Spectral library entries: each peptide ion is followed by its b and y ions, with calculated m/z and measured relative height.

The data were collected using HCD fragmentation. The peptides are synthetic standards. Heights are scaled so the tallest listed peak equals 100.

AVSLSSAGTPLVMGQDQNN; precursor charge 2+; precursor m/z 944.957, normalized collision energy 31
<pre>
133.0608 28 = y1+
171.1128 37 = b2+
247.1037 78 = y2+
258.1448 56 = b3+
371.2289 13 = b4+
375.1623 33 = y3+
458.2609 17 = b5+
490.1892 32 = y4+
545.2930 8 = b6+
616.3301 12 = b7+
618.2478 11 = y5+
673.3515 9 = b8+
675.2693 53 = y6+
774.3992 26 = b9+
806.3098 98 = y7+
905.3782 24 = y8+
1083.6045 8 = b12+
1115.5150 100 = y10+
1273.5841 6 = y12+
</pre>

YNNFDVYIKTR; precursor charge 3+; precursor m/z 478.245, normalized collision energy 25
<pre>
175.1190 2 = y1+
202.6344 1 = y3++
259.1765 4 = y4++
276.1666 8 = y2+
278.1135 31 = b2+
340.7081 11 = y5++
390.2423 25 = y6++
392.1565 3 = b3+
404.2616 15 = y3+
447.7558 17 = y7++
517.3456 15 = y4+
521.2900 35 = y8++
539.2249 1 = b4+
578.3115 100 = y9++
635.3329 82 = y10++
654.2518 3 = b5+
680.4090 24 = y5+
753.3203 2 = b6+
779.4774 8 = y6+
894.5043 18 = y7+
916.3835 1 = b7+
1041.5728 5 = y8+
</pre>

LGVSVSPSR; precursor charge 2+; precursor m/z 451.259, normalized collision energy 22
<pre>
171.1128 15 = b2+
175.1190 1 = y1+
262.1510 1 = y2+
270.1812 22 = b3+
273.1557 1 = y5++
316.6718 1 = y6++
357.2133 12 = b4+
359.2037 14 = y3+
366.2060 22 = y7++
394.7167 2 = y8++
446.2358 63 = y4+
456.2816 7 = b5+
543.3137 2 = b6+
545.3042 34 = y5+
632.3362 100 = y6+
731.4046 12 = y7+
788.4261 24 = y8+
</pre>

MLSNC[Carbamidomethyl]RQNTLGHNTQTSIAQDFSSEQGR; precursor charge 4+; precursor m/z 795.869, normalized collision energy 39
<pre>
175.1190 61 = y1+
232.1404 19 = y2+
245.1318 20 = b2+
332.1565 9 = y6++
332.1638 9 = b3+
360.1990 49 = y3+
489.2416 20 = y4+
576.2736 51 = y5+
663.3057 100 = y6+
706.8297 21 = b12++
762.3386 13 = b6+
763.8512 30 = b13++
764.3597 23 = y21+++
810.3741 80 = y7+
814.3750 19 = b14++
878.4043 11 = b15++
925.4010 54 = y8+
1004.4401 12 = b8+
1053.4596 20 = y9+
1105.4877 16 = b9+
1124.4967 12 = y10+
1218.5718 23 = b10+
1275.5933 41 = b11+
1412.6522 11 = b12+
</pre>

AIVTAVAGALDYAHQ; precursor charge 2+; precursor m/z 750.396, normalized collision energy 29
<pre>
147.0764 10 = y1+
185.1284 47 = b2+
284.1353 43 = y2+
284.1969 21 = b3+
355.1725 16 = y3+
385.2445 19 = b4+
456.2816 40 = b5+
473.2249 1 = y9++
518.2358 20 = y4+
522.7591 1 = y10++
555.3501 23 = b6+
558.2776 1 = y11++
608.8015 1 = y12++
626.3872 10 = b7+
633.2627 21 = y5+
683.4086 5 = b8+
746.3468 23 = y6+
754.4457 5 = b9+
817.3839 19 = y7+
867.5298 1 = b10+
874.4053 100 = y8+
945.4424 95 = y9+
1044.5109 58 = y10+
1115.5480 24 = y11+
1216.5957 33 = y12+
1315.6641 9 = y13+
1353.7162 1 = b14+
</pre>

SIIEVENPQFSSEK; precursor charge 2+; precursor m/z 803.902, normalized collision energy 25
<pre>
147.1128 5 = y1+
201.1234 49 = b2+
276.1554 2 = y2+
314.2074 35 = b3+
363.1874 12 = y3+
411.7032 1 = y7++
443.2500 61 = b4+
450.2195 23 = y4+
542.3184 27 = b5+
582.7802 6 = y10++
597.2878 16 = y5+
647.3015 5 = y11++
671.3610 26 = b6+
703.8436 47 = y12++
725.3464 4 = y6+
760.3856 1 = y13++
785.4039 13 = b7+
822.3992 100 = y7+
936.4421 71 = y8+
1010.5153 1 = b9+
1065.4847 97 = y9+
1157.5837 4 = b10+
1164.5531 62 = y10+
1244.6157 1 = b11+
1293.5957 50 = y11+
1406.6798 15 = y12+
</pre>

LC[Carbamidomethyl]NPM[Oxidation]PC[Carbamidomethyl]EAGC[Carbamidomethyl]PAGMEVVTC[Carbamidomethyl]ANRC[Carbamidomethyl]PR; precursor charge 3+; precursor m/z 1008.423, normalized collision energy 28
<pre>
274.1220 11 = b2+
388.1649 11 = b3+
485.2177 3 = b4+
567.2687 2 = y9++
616.8030 2 = y10++
632.2531 9 = b5+
859.4002 12 = y15++
939.4155 4 = y16++
967.9263 15 = y17++
1003.4448 15 = y18++
1067.9661 5 = y19++
1147.9814 4 = y20++
1196.5078 100 = y21++
1270.0255 3 = y22++
1318.5519 18 = y23++
1375.5734 6 = y24++
</pre>